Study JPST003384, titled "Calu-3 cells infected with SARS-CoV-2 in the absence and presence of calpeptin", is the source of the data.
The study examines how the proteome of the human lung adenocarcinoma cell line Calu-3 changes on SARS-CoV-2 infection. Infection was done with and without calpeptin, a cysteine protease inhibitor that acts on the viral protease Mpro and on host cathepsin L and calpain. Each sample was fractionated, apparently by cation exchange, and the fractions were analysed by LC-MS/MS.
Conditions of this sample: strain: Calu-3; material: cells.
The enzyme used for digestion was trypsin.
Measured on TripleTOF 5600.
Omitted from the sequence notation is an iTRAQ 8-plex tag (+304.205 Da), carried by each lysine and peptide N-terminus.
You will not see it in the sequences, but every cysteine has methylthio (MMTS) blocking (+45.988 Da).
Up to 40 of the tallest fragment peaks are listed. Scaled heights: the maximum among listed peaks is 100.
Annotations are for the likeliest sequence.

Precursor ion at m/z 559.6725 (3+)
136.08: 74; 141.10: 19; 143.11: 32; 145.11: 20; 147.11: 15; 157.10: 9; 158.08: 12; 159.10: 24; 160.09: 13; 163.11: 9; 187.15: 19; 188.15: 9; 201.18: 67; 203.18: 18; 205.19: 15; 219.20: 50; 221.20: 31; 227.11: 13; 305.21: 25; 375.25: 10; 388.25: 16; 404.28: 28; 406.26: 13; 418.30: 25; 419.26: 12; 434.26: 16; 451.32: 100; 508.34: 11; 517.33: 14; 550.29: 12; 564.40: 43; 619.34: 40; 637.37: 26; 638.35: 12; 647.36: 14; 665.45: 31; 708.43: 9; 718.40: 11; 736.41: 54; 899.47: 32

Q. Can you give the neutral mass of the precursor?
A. The neutral mass is 1675.996 Da, from (m/z − 1.00728) × 3.

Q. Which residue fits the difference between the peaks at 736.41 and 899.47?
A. The spacing of 163.06 matches tyrosine (Y), whose residue mass is 163.06.

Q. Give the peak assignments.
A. 451.32 y1; 564.40 y2; 665.45 y3; 406.26 b1; 736.41 b5; 899.47 b6; 619.34 b4-H2O; 718.40 b5-H2O; 136.08 imm. Y; 305.21 cleaved tag

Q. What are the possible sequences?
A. TSGSVYITLK
Conf.: high

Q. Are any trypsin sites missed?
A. Missed sites: 0.

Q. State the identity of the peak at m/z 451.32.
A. mz=451.32; ion=y1; description=the last residue (K), charge 1+